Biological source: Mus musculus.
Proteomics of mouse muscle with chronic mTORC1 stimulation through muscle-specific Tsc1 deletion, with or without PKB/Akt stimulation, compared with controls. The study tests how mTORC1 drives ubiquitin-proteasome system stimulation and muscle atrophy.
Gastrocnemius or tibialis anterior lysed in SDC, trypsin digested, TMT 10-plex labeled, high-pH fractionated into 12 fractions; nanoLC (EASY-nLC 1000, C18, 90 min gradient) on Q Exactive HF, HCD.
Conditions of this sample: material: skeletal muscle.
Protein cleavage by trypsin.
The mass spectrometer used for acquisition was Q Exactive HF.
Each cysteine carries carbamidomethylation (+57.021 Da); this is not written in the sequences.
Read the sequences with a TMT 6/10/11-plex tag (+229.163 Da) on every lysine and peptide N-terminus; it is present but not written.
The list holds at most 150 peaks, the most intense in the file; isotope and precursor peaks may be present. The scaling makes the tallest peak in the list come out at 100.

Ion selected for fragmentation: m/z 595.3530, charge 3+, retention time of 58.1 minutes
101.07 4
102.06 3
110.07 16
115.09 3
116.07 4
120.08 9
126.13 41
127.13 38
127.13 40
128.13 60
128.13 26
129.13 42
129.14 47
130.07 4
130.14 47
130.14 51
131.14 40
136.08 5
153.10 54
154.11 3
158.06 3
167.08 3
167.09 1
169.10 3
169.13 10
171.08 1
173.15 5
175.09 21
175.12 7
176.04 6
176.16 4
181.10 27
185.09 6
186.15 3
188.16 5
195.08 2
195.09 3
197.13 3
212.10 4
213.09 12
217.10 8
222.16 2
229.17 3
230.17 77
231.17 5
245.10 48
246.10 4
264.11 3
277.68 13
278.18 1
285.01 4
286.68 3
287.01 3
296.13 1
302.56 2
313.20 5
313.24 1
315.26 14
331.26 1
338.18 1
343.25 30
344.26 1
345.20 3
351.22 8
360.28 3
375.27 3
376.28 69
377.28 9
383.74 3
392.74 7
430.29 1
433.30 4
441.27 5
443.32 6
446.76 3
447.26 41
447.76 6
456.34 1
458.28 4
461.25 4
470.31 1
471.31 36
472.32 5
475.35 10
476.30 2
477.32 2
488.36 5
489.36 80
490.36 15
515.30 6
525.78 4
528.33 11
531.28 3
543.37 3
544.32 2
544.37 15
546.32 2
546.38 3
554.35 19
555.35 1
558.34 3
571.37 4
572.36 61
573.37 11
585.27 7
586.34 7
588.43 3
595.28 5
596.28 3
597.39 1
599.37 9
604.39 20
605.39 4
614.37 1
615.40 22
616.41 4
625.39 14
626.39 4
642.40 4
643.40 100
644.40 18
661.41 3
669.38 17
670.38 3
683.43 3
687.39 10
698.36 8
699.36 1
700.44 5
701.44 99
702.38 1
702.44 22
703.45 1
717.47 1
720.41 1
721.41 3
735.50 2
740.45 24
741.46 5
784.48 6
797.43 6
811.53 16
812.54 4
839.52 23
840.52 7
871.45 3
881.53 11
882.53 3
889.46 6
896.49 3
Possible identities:
1. LQTAPVPM[+15.9949]PDLK (99%)
Intensity explained: 73% | Cleavages seen: 10 of 11 | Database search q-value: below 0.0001 | Species: Mus musculus | Precursor neutral mass: 1783.037 Da | Residues whose order the peaks leave open: P7-M8
Interpreted peaks: 101.07 is imm. Q, 126.13 is reporter, 127.13 is reporter, 127.13 is reporter, 128.13 is reporter, 128.13 is reporter, 129.13 is reporter, 129.14 is reporter, 130.14 is reporter, 130.14 is reporter, 131.14 is reporter, 169.10 is int AP, 169.13 is int PV-CO, 185.09 is int PD-CO, 197.13 is int PV, 213.09 is int PD, 217.10 is int PM[+15.9949]-CO, 230.17 is intact tag, 231.17 is intact tag 13C, 245.10 is int PM[+15.9949], 246.10 is int PM[+15.9949] 13C, 315.26 is a1, 343.25 is b1, 344.26 is b1 13C, 351.22 is y4 2+, 376.28 is y1, 377.28 is y1 13C, 443.32 is a2, 471.31 is b2, 472.32 is b2 13C, 489.36 is y2, 490.36 is y2 13C, 544.37 is a3, 554.35 is b3-H2O, 555.35 is b3-H2O 13C, 572.36 is b3, 573.37 is b3 13C, 604.39 is y3, 605.39 is y3 13C, 615.40 is a4, 616.41 is a4 13C, 625.39 is b4-H2O, 626.39 is b4-H2O 13C, 643.40 is b4, 644.40 is b4 13C, 683.43 is y4-H2O, 701.44 is y4, 702.44 is y4 13C, 703.45 is y4 13C2, 740.45 is b5, 741.46 is b5 13C, 784.48 is y5-CH4SO, 811.53 is a6, 812.54 is a6 13C, 839.52 is b6, 840.52 is b6 13C, 881.53 is y6-CH4SO, 882.53 is y6-CH4SO 13C